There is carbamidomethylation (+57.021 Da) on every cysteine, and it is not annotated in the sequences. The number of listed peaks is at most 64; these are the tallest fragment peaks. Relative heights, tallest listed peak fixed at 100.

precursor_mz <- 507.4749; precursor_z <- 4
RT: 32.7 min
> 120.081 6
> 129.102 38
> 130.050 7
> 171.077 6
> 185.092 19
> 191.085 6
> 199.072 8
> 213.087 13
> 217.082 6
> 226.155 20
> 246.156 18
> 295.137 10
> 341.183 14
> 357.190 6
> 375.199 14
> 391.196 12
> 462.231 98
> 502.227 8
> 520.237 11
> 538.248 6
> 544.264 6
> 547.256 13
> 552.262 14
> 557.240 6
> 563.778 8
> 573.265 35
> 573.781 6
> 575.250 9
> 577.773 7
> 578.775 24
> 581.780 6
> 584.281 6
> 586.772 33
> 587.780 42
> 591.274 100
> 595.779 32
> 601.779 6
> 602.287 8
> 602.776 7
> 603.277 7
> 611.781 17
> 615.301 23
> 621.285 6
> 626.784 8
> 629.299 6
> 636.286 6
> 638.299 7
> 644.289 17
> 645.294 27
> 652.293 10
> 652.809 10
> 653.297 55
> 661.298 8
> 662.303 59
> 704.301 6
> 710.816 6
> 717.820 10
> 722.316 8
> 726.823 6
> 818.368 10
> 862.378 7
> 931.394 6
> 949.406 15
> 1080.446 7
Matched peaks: 246.156 [y2] | 375.199 [y3] | 462.231 [y4] | 591.274 [y5] | 722.316 [y6] | 547.256 [y9 2+] | 611.781 [y10 2+] | 662.303 [y11 2+] | 726.823 [y12 2+] | 213.087 [b2] | 341.183 [b3] | 575.250 [b5] | 653.297 [b11 2+] | 357.190 [y3-H2O] | 573.265 [y5-H2O] | 538.248 [y9-H2O 2+] | 602.776 [y10-H2O 2+] | 717.820 [y12-H2O 2+] | 557.240 [b5-H2O] | 644.289 [b11-H2O 2+] | 185.092 [a2] | 199.072 [int SE-H2O] | 217.082 [int SE] | 226.155 [int PK] | 502.227 [int ESER] | 603.277 [y10-H2O 2+ 13C]
Proposed peptide: DPKM(ox)SETERQSMESERA (very strong, 99%)
Formula: C78H131N25O34S2
Calculated mass: 2025.8732 Da
Mass error: -1.3 ppm
Backbone bonds with an ion: 11 of 16
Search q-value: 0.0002

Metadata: Protease for the digest: Asp-N. Spectra from Orbitrap Exploris 480, fragmentation method HCD.